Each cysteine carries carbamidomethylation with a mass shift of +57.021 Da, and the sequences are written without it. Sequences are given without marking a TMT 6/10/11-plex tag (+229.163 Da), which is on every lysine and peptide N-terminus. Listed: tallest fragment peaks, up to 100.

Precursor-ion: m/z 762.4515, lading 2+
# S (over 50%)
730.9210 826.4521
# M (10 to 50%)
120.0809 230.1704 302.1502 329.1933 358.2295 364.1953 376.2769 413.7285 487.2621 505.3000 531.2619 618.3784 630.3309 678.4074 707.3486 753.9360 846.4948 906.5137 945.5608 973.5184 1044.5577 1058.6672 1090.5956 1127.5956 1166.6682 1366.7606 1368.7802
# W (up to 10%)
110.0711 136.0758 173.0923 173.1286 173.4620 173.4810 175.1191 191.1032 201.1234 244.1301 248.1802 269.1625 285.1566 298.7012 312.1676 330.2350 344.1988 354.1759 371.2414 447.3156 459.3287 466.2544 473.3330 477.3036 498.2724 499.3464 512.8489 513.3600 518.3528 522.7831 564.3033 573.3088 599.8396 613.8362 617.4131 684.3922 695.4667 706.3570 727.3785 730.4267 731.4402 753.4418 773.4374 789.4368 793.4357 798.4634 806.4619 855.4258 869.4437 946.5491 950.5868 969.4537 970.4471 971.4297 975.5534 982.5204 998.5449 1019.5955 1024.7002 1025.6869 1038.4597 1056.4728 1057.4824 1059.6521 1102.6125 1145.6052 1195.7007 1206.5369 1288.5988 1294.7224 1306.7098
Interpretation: QFIIDVLHPGR
Assignment confidence: very high, 99%
Molecular formula: C68[13C]4H115N18[15N]O17 | Monoisotopic mass: 1522.8823 Da | Precursor error: +4.0 ppm | Share of listed intensity explained: 27% | Bond coverage: 9 of 10 | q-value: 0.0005 | Species: Chlamydomonas reinhardtii | Measured neutral mass: 1522.888 Da | Residues the ladder does not order: P9-G10
Marked peaks:
* 110.0711 = H immonium
* 120.0809 = F immonium
* 175.1191 = y1
* 230.1704 = whole tag
* 312.1676 = y3-NH3
* 329.1933 = y3
* 330.2350 = a1
* 358.2295 = b1
* 466.2544 = y4
* 477.3036 = a2
* 505.3000 = b2
* 618.3784 = b3
* 678.4074 = y6
* 753.4418 = parent-H2O^2
* 753.9360 = parent-NH3^2
* 793.4357 = y7
* 846.4948 = b5
* 906.5137 = y8
* 945.5608 = b6
* 1019.5955 = y9
* 1166.6682 = y10
* 1195.7007 = b8

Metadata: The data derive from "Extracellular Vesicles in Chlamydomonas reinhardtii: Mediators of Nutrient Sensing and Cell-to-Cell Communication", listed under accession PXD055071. Sample species: Chlamydomonas reinhardtii. Sample conditions: material: extracellular vesicles from culture medium. Digestion of the proteins employed trypsin. The peptide ions were fragmented by HCD; the mass spectrometer was Orbitrap Fusion.